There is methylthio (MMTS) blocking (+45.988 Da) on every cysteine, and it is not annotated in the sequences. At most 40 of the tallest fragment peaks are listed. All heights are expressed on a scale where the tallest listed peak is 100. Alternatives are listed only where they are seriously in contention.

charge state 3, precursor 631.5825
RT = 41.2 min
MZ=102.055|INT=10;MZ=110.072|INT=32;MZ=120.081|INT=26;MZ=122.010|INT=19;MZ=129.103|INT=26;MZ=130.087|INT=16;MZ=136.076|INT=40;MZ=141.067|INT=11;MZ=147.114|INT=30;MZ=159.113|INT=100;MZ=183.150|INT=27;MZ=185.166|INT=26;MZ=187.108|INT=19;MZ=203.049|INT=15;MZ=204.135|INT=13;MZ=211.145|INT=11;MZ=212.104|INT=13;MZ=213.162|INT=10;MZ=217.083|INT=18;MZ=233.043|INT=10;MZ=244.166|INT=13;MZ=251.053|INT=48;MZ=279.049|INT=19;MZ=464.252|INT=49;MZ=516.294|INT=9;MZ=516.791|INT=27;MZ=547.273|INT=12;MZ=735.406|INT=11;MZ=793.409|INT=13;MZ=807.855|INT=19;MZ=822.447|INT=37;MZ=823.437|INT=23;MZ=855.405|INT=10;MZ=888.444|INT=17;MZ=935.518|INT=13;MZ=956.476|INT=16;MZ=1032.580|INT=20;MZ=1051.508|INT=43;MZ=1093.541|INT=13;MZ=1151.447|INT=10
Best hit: CESGECVHYSEIPGYK (high, 90%)
Modified residues: only the fixed ones
Calculated monoisotopic mass: 1891.7249 Da
Precursor mass error: +0.4 ppm
Explained intensity: 40%
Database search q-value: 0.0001
Taxon: Saccharomyces cerevisiae
Neutral mass: 1891.726 Da
Peak assignments:
- 147.114: y1
- 464.252: y4
- 793.409: y7
- 956.476: y8
- 1093.541: y9
- 547.273: y9^2+
- 807.855: y14^2+
- 279.049: b2
- 129.103: y1-H2O
- 130.087: y1-NH3
- 122.010: a1
- 251.053: a2
- 102.055: E immonium
- 110.072: H immonium
- 136.076: Y immonium

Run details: Sample species: Saccharomyces cerevisiae. Sample details: material: mitochondria; method: Orbitrap Exploris 480, DDA positive mode. Enzyme: trypsin.